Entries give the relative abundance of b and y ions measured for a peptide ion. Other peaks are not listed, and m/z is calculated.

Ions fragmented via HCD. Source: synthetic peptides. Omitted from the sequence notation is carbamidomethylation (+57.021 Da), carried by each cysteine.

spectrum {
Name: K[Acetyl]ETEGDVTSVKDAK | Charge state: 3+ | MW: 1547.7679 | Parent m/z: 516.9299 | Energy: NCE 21
# Mass|I|Ion
147.1128|2|y1
218.1499|51|y2
300.1554|16|b2
374.7136|3|y7²⁺
401.2031|3|b3
424.2478|10|y8²⁺
451.7087|8|b8²⁺
461.2718|3|y4
510.2720|5|y10²⁺
530.2457|2|b4
560.3402|1|y5
574.7933|3|y11²⁺
625.3171|44|y12²⁺
666.3199|100|b12²⁺
689.8384|7|y13²⁺
702.2941|10|b6
748.4199|5|y7
801.3625|3|b7
902.4102|10|b8
}

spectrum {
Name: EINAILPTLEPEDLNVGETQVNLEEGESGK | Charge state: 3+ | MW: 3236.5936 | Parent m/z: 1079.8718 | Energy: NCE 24
# Mass|I|Ion
291.1663|22|y3
357.1768|17|b3
428.2140|72|b4
477.2303|22|y5
541.2980|100|b5
606.2729|22|y6
645.8123|6|y12²⁺
654.3821|83|b6
735.3156|28|y7
788.3785|6|y15²⁺
848.3996|17|y8
852.4825|17|b8
962.4425|72|y9
1061.5110|50|y10
1072.5032|61|y20²⁺
1094.6093|28|b10
1137.0244|17|y21²⁺
1189.5696|17|y11
1290.6172|33|y12
1292.6167|78|y24²⁺
1349.1587|28|y25²⁺
1476.6813|61|y14
1575.7496|6|y15
}

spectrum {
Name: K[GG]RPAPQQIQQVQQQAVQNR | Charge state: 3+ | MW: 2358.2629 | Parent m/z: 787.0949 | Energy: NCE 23
# Mass|I|Ion
175.1190|7|y1
289.1619|21|y2
332.6981|2|b5²⁺
396.7274|4|b6²⁺
399.2463|13|b2
417.2205|58|y3
460.7567|35|b7²⁺
516.2889|28|y4
517.2987|47|b8²⁺
535.7887|5|y9²⁺
567.3362|15|b4
581.3280|43|b9²⁺
587.3260|38|y5
599.8180|7|y10²⁺
645.3573|69|b10²⁺
663.8473|15|y11²⁺
694.8915|100|b11²⁺
715.3846|40|y6
720.3893|7|y12²⁺
758.9208|52|b12²⁺
792.4475|10|b6
822.9501|39|b13²⁺
843.4431|44|y7
886.9794|41|b14²⁺
896.9742|11|y15²⁺
920.5061|19|b7
922.4979|51|b15²⁺
971.5017|79|y8
972.0321|70|b16²⁺
981.0192|12|y17²⁺
1033.5901|25|b8
1036.0614|24|b17²⁺
1070.5702|39|y9
1093.0829|8|b18²⁺
1161.6487|15|b9
1198.6287|31|y10
1289.7073|5|b10
1326.6873|22|y11
1388.7758|11|b11
1516.8342|3|b12
}

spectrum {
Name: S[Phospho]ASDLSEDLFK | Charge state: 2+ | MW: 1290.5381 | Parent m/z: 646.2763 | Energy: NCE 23
# Mass|I|Ion
147.1128|20|y1
239.0428|18|b2
294.1812|15|y2
326.0748|11|b3
407.2653|9|y3
441.1017|20|b4
522.2922|8|y4
554.1858|7|b5
651.3348|23|y5
738.3668|100|y6
851.4509|39|y7
966.4778|41|y8
1053.5099|47|y9
}

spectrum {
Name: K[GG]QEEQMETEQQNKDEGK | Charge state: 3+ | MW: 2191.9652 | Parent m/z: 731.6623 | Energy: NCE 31
# Mass|I|Ion
204.1343|27|y2
333.1768|26|y3
371.2037|19|b2
448.2038|17|y4
588.7782|17|y10²⁺
688.2933|15|b10²⁺
690.3417|15|y6
718.8198|10|y12²⁺
757.3475|14|b5
782.8490|13|y13²⁺
847.3703|26|y14²⁺
911.8916|100|y15²⁺
930.9051|17|b14²⁺
946.4589|11|y8
975.9209|26|y16²⁺
1017.4306|15|b7
1118.4783|14|b8
1176.5491|17|y10
}

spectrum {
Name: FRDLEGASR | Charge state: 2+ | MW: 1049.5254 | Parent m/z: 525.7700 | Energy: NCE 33
# Mass|I|Ion
175.1190|79|y1
262.1510|12|y2
304.1768|28|b2
333.1881|10|y3
359.6796|2|b6²⁺
374.1852|1|y7²⁺
390.2096|89|y4
395.1981|2|b7²⁺
419.2037|40|b3
438.7141|2|b8²⁺
452.2358|17|y8²⁺
519.2521|43|y5
532.2878|8|b4
632.3362|56|y6
661.3304|48|b5
718.3519|19|b6
747.3632|100|y7
789.3890|37|b7
876.4210|24|b8
}

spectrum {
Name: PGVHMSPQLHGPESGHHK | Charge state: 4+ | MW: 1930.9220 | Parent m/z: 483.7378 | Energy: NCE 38
# Mass|I|Ion
147.1128|43|y1
155.0815|48|b2
196.1080|18|b4²⁺
254.1499|13|b3
261.6283|11|b5²⁺
283.1457|3|y5²⁺
284.1717|47|y2
305.1443|19|b6²⁺
353.6707|4|b7²⁺
362.1834|23|b10³⁺
391.2088|100|b4
396.1934|5|y7²⁺
417.7000|5|b8²⁺
421.2306|4|y3
424.7041|5|y8²⁺
478.2521|12|y4
493.2336|18|y9²⁺
522.2493|16|b5
549.7756|4|y10²⁺
560.2671|5|y15³⁺
565.2841|12|y5
571.2822|3|b11²⁺
609.2814|22|b6
662.3312|10|y12²⁺
694.3267|18|y6
706.3341|5|b7
791.3795|19|y7
834.3927|18|b8
848.4009|43|y8
947.4767|11|b9
985.4598|14|y9
1098.5439|4|y10
}

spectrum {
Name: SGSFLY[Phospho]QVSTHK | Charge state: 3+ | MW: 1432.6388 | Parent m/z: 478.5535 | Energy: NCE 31
# Mass|I|Ion
145.0608|57|b2
147.1128|19|y1
232.0928|17|b3
236.6293|3|y4²⁺
284.1717|32|y2
286.1635|2|y5²⁺
379.1612|6|b4
385.2194|20|y3
471.7077|27|y7²⁺
472.2514|100|y4
492.2453|11|b5
528.2497|81|y8²⁺
571.3198|56|y5
601.7839|31|y9²⁺
645.2999|15|y10²⁺
673.8107|11|y11²⁺
699.3784|32|y6
735.2750|6|b6
942.4081|71|y7
1055.4922|26|y8
}

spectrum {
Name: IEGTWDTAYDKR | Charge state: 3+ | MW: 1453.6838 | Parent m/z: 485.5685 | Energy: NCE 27
# Mass|I|Ion
152.1106|1|y2²⁺
175.1190|5|y1
243.1339|26|b2
291.1557|2|y4²⁺
300.1554|2|b3
303.2139|29|y2
326.6743|2|y5²⁺
377.1981|7|y6²⁺
418.2408|5|y3
434.7116|5|y7²⁺
527.7513|26|y8²⁺
578.2751|9|y9²⁺
581.3042|14|y4
606.7858|100|y10²⁺
652.3413|14|y5
671.3071|62|y11²⁺
702.3093|2|b6
753.3890|19|y6
868.4159|19|y7
1054.4952|7|y8
}

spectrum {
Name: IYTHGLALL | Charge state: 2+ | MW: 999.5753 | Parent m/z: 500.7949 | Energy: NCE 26
# Mass|I|Ion
132.1019|45|y1
245.1860|19|y2
277.1547|4|b2
316.2231|1|y3
378.7056|6|b7²⁺
435.2476|4|b8²⁺
515.2612|3|b4
572.2827|5|b5
623.3875|1|y6
685.3668|10|b6
724.4352|11|y7
756.4039|100|b7
869.4880|55|b8
887.4985|11|y8
}

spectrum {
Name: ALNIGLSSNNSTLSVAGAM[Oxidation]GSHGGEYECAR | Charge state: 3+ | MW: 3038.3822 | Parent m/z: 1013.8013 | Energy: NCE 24
# Mass|I|Ion
185.1284|5|b2
299.1714|41|b3
412.2554|10|b4
469.2769|14|b5
582.3610|11|b6
669.3930|3|b7
749.2959|3|y14²⁺
784.8145|12|y15²⁺
834.3487|4|y16²⁺
877.8647|11|y17²⁺
934.4067|8|y18²⁺
941.3782|4|y8
984.9305|5|y19²⁺
1028.4465|11|y20²⁺
1085.4680|11|y21²⁺
1142.4895|18|y22²⁺
1186.0055|34|y23²⁺
1222.4906|1|y11
1229.5215|83|y24²⁺
1286.0636|22|y25²⁺
1314.5743|100|y26²⁺
1371.1163|11|y27²⁺
1428.1378|3|y28²⁺
1497.5846|2|y14
1568.6217|3|y15
1754.7220|1|y17
}

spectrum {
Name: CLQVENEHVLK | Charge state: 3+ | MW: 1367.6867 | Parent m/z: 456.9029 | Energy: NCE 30
# Mass|I|Ion
147.1128|100|y1
248.6657|10|y4²⁺
260.1969|82|y2
274.1220|80|b2
313.1870|2|y5²⁺
359.2653|42|y3
370.2085|24|y6²⁺
402.1806|74|b3
434.7298|32|y7²⁺
484.2640|48|y8²⁺
496.3242|60|y4
501.2490|16|b4
505.7216|16|b8²⁺
548.2933|14|y9²⁺
555.2559|6|b9²⁺
604.8353|8|y10²⁺
625.3668|32|y5
630.2916|6|b5
739.4097|76|y6
868.4523|96|y7
873.3771|2|b7
967.5208|42|y8
}

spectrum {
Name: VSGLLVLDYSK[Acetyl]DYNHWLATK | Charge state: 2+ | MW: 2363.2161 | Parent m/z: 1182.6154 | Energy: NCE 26
# Mass|I|Ion
147.1128|8|y1
244.1292|7|b3
248.1605|13|y2
319.1976|43|y3
357.2133|39|b4
432.2816|37|y4
470.2973|100|b5
569.3657|67|b6
618.3610|36|y5
682.4498|30|b7
755.4199|22|y6
784.3806|9|y12²⁺
797.4767|30|b8
869.4628|12|y7
898.4361|28|y14²⁺
947.9703|45|y15²⁺
1004.5124|42|y16²⁺
1032.5261|32|y8
1089.5652|25|y18²⁺
1133.0812|29|y19²⁺
1147.5531|38|y9
1317.6586|33|y10
1404.6907|67|y11
1567.7540|68|y12
1682.7809|86|y13
1795.8650|65|y14
1894.9333|13|y15
}